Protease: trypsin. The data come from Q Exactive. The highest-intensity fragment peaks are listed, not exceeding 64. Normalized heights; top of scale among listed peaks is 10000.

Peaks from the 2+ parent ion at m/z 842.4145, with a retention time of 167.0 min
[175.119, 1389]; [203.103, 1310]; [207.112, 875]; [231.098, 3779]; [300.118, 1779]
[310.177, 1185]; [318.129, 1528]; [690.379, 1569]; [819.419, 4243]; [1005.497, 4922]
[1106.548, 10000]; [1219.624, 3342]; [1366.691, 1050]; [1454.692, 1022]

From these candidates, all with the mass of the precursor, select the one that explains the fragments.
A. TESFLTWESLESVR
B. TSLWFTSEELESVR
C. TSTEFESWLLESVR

Selected: A, TESFLTWESLESVR. In terms of matched b and y ions, the counts are 9 for A, 1 for B and 1 for C.

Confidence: confident
Ions assigned: [(1106.548, "y9"), (1005.497, "y8"), (819.419, "y7"), (231.098, "b2"), (1219.624, "y10"), (300.118, "b3-H2O"), (690.379, "y6"), (318.129, "b3"), (175.119, "y1"), (203.103, "a2"), (1366.691, "y11")]